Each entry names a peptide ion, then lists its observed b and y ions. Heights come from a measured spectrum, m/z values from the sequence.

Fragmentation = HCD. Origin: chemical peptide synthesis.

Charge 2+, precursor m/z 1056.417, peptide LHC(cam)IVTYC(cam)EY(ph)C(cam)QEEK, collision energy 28
251.150	999	b2
411.181	759	b3
524.265	460	b4
623.333	360	b5
693.287	60	y5
724.381	80	b6
887.444	110	b7
999.875	110	y14²⁺
1225.390	210	y8
1388.453	340	y9
1489.501	569	y10
1588.570	290	y11
1701.654	80	y12
1861.684	90	y13

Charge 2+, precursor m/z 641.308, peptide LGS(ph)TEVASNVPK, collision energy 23
147.113	50	y1
171.113	70	b2
244.166	999	y2
338.111	120	b3
343.234	110	y3
457.277	90	y4
544.309	440	y5
556.255	40	y10²⁺
568.201	150	b5
584.766	50	y11²⁺
615.346	899	y6
667.270	100	b6
714.414	679	y7
738.307	70	b7
825.339	20	b8
843.457	320	y8
939.382	40	b9
944.505	150	y9
1038.450	320	b10
1111.503	60	y10
1168.525	130	y11

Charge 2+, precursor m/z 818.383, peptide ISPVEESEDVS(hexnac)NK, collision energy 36
147.113	260	y1
201.123	649	b2
261.156	699	y2
298.176	280	b3
397.245	110	b4
526.287	450	b5
551.267	240	y3
655.330	529	b6
742.362	170	b7
871.404	160	b8
986.431	999	b9
1085.500	709	b10

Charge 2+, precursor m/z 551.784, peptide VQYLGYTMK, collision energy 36
147.113	260	y1
228.134	849	b2
278.153	380	y2
379.201	579	y3
391.198	120	b3
542.264	200	y4
599.286	879	y5
712.370	529	y6
875.433	999	y7
1003.492	60	y8